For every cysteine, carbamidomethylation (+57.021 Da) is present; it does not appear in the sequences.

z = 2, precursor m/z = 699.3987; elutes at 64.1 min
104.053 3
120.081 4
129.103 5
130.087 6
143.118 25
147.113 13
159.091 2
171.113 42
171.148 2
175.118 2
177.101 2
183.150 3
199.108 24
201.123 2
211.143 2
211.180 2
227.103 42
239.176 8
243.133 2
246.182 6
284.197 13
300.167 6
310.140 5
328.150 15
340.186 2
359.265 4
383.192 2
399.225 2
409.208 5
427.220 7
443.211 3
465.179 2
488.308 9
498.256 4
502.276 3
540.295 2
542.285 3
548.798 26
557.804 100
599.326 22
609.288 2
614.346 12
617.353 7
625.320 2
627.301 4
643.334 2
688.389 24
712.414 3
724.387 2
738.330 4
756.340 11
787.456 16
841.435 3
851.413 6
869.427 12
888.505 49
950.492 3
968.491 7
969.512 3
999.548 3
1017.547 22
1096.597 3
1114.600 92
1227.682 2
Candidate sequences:
#1 GLLPETVAEELVK: 99%
PTMs: none
Bonds covered: 11 of 12
Order taken from the database: G1-L2
Annotated peaks:
104.053 3 unassigned
120.081 4 unassigned
129.103 5 y1-H2O
130.087 6 y1-NH3
143.118 25 a2
147.113 13 y1
159.091 2 unassigned
171.113 42 b2
171.148 2 unassigned
175.118 2 unassigned
177.101 2 unassigned
183.150 3 internal-LP-CO
199.108 24 internal-PE-CO
201.123 2 internal-TV
211.143 2 internal-LP
211.180 2 unassigned
227.103 42 internal-PE
239.176 8 unassigned
243.133 2 internal-EL
246.182 6 y2
284.197 13 b3
300.167 6 unassigned
310.140 5 internal-PET-H2O
328.150 15 internal-PET
340.186 2 internal-LPE
359.265 4 y3
383.192 2 unassigned
399.225 2 unassigned
409.208 5 unassigned
427.220 7 internal-PETV
443.211 3 internal-AEEL
465.179 2 unassigned
488.308 9 y4
498.256 4 internal-PETVA
502.276 3 unassigned
540.295 2 unassigned
542.285 3 unassigned
548.798 26 y10-H2O++
557.804 100 y10++
599.326 22 unassigned
609.288 2 unassigned
614.346 12 y11++
617.353 7 y5
625.320 2 unassigned
627.301 4 internal-PETVAE
643.334 2 unassigned
688.389 24 y6
712.414 3 unassigned
724.387 2 unassigned
738.330 4 unassigned
756.340 11 unassigned
787.456 16 y7
841.435 3 unassigned
851.413 6 unassigned
869.427 12 unassigned
888.505 49 y8
950.492 3 unassigned
968.491 7 unassigned
969.512 3 unassigned
999.548 3 unassigned
1017.547 22 y9
1096.597 3 y10-H2O
1114.600 92 y10
1227.682 2 y11

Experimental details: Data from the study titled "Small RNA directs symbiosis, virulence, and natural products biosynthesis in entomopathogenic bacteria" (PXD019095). The specimen is from Photorhabdus laumondii. For digestion, trypsin was used. Source instrument: Q Exactive.